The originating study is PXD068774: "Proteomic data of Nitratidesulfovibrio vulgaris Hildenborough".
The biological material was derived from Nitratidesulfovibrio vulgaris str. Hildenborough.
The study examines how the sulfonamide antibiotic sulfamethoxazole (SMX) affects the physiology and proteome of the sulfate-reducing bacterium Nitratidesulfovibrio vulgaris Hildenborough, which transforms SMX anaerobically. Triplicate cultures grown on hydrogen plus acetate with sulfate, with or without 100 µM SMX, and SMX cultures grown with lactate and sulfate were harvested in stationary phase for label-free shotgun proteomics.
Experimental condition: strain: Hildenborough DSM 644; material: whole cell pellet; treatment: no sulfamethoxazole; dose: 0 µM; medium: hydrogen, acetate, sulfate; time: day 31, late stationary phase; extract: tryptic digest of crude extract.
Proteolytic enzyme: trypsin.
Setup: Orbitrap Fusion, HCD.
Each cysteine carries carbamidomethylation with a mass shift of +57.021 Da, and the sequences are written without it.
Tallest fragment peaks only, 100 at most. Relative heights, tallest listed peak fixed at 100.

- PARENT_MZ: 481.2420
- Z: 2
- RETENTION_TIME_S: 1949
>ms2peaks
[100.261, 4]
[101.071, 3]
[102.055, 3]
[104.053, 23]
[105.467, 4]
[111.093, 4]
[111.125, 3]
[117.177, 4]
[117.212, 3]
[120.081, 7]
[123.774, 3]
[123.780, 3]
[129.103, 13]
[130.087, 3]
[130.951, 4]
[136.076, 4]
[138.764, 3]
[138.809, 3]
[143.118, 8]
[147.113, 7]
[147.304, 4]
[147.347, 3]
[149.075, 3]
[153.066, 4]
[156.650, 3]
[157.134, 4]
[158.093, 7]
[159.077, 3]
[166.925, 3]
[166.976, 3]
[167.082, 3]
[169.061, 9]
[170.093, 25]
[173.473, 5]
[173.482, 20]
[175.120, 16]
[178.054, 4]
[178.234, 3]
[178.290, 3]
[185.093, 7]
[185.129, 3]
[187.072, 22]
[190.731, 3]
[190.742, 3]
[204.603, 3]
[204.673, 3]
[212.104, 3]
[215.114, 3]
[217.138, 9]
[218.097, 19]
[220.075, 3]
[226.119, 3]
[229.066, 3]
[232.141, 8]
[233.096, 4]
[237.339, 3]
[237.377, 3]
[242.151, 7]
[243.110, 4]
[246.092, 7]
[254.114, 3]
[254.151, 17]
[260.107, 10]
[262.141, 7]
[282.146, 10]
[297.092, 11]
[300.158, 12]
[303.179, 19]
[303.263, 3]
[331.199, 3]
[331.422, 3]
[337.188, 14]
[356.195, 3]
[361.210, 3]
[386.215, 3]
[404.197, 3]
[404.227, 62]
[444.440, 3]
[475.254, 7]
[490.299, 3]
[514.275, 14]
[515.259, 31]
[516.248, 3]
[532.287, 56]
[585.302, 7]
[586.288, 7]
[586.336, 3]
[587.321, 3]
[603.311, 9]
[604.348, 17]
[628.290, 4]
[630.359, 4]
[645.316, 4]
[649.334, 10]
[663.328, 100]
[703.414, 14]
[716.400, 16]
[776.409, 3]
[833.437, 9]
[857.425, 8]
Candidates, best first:
* NMIQNVDK [good]
Mods: none; Molecular formula: C39H68N12O14S; Precursor error: -0.4 ppm; Cleavages seen: 6 of 7; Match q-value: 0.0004
Peak assignments: y1 147.11; y2 262.14; y3 361.21; y4 475.25; y5 603.31; y6 716.40; b2 246.09; y1-H2O 129.10; y1-NH3 130.09; y5-H2O 585.30; y5-NH3 586.29; b2-NH3 229.07; a2 218.10; Q immonium 101.07; M immonium 104.05
Probable second peptide in the scan: EGIMQTAGR (2+, m/z 481.74): y1 175.12; b2 187.07; y2 232.14; b3 300.16; y3 303.18; y4 404.23; y5 532.29; y6 663.33; y7 776.41; y8 833.44